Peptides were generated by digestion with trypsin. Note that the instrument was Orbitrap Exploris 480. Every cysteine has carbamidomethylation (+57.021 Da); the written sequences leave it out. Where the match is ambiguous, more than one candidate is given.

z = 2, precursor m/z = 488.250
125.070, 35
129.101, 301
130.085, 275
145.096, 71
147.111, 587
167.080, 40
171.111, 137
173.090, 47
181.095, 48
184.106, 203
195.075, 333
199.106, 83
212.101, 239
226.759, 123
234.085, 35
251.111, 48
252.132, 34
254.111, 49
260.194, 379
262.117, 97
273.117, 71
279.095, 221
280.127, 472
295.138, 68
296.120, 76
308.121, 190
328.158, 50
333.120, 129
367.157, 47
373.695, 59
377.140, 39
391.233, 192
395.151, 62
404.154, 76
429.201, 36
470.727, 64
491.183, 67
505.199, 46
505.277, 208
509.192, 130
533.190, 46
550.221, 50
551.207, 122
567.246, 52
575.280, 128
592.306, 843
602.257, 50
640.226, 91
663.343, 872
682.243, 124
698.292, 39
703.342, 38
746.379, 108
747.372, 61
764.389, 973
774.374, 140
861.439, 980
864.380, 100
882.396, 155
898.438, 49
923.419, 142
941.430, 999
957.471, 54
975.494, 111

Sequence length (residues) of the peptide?
The peptide has 9 residues.

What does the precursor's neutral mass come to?
It comes to 974.485 Da, via (m/z − 1.00728) × 2.

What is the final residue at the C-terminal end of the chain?
K = lysine.

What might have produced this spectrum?
NPTASNMLK (0.99)

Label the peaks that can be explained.
| m/z | ion |
|---|---|
| 129.101 | y(1)-H2O |
| 130.085 | y(1)-NH3 |
| 145.096 | internal TA-CO |
| 147.111 | y(1) |
| 171.111 | internal PT-CO |
| 173.090 | internal TA |
| 181.095 | internal PT-H2O |
| 184.106 | a(2) |
| 195.075 | b(2)-NH3 |
| 199.106 | internal PT |
| 212.101 | b(2) |
| 260.194 | y(2) |
| 273.117 | internal ASN |
| 295.138 | b(3)-H2O |
| 296.120 | b(3)-NH3 |
| 333.120 | internal SNM |
| 367.157 | b(4)-NH3 |
| 373.695 | y(7)-H2O^2 |
| 391.233 | y(3) |
| 404.154 | internal ASNM |
| 505.277 | y(4) |
| 567.246 | b(6)-H2O |
| 575.280 | y(5)-NH3 |
| 592.306 | y(5) |
| 602.257 | internal PTASNM |
| 663.343 | y(6) |
| 698.292 | b(7)-H2O |
| 746.379 | y(7)-H2O |
| 764.389 | y(7) |
| 861.439 | y(8) |